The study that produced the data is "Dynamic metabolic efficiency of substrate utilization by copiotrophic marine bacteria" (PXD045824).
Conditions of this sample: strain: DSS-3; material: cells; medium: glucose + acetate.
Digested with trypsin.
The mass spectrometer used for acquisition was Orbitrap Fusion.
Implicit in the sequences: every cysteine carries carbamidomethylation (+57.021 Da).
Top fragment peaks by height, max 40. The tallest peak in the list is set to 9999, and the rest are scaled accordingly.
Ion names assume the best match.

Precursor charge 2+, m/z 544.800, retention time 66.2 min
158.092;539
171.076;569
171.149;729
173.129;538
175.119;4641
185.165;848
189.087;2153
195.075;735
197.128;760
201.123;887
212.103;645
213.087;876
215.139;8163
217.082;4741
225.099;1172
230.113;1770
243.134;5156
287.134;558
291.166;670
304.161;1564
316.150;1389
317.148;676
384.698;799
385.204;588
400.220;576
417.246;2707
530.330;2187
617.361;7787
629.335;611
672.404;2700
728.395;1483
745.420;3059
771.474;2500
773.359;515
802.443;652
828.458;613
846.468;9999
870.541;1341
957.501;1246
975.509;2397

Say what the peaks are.
y1 +R (175.119), y2 +E (304.161), y3 +L (417.246), y4 +L (530.330), y5 +S (617.361), y6 +Q (745.420), y7 +T (846.468), y8 +E (975.509), b2 +LE (243.134), y1-NH3 (158.092), y2-NH3 (287.134), y3-NH3 (400.220), y6-NH3 (728.395), y7-H2O (828.458), y8-H2O (957.501), a2 (215.139), internal SL-CO (173.129), internal SL (201.123), internal TQ-H2O (212.103), internal TQ (230.113), internal TQS (317.148)

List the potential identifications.
#1 LETQSLLER: secure
Likely interfering peptide: SEVVEGVIVR, 2+, precursor 543.81. Ions: b2 (217.082), b3 (316.150), y6 (672.404), y7 (771.474), y8 (870.541)